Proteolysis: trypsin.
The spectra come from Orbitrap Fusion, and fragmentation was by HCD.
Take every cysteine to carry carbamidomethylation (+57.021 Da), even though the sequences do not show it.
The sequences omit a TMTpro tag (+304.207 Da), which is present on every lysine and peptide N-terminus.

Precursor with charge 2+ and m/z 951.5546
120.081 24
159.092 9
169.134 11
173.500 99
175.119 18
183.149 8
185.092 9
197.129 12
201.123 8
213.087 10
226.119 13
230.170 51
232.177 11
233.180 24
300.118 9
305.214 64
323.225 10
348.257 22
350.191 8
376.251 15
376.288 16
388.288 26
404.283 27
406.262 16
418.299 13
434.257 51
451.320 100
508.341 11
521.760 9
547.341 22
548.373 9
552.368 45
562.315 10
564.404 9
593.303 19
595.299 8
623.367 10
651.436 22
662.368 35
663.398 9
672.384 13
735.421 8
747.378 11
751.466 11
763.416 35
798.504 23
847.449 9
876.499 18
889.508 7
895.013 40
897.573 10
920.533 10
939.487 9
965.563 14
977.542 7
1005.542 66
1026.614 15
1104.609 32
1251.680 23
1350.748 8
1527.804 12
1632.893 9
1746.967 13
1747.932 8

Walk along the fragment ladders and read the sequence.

Neutral precursor mass: 1901.095 Da, from m/z 951.5546 at charge 2+.

The y ladder begins at 19.018 (water plus a proton) and is read from the C-terminus:
y1 451.320: +432.302 = K(+304.21)
y2 552.368: +101.048 = T
y3 651.436: +99.068 = V
y4 798.504: +147.068 = F
y5 897.573: +99.069 = V
y6 1026.614: +129.041 = E
From the last y ion up to MH+: 875.49 = an open gap

b ladder (N-terminus first), start = proton (1.007):
b1 434.257: +433.250 = E with the terminal +304.21
b2 547.341: +113.084 = L/I
b3 662.368: +115.027 = D
b4 763.416: +101.048 = T
b5 876.499: +113.083 = L/I
b6 1005.542: +129.043 = E
b7 1104.609: +99.067 = V
b8 1251.680: +147.071 = F
b9 1350.748: +99.068 = V
How far from the last b ion to MH+ minus water? 533.34 = a gap that fits K(+304.21) + T (order open)

The assignment is ELDTIEVFVTK, and calculation gives its mass as 1901.101 Da. The ladders do not distinguish L from I.

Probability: 99%
Fragment assignments:
- y1, 451.320
- y2, 552.368
- y3, 651.436
- y4, 798.504
- y5, 897.573
- y6, 1026.614
- b1, 434.257
- b2, 547.341
- b3, 662.368
- b4, 763.416
- b5, 876.499
- b6, 1005.542
- b7, 1104.609
- b8, 1251.680
- b9, 1350.748
- a1, 406.262
- a4, 735.421
- a6, 977.542
- int(VT), 201.123
- F immonium, 120.081
- cleaved tag, 305.214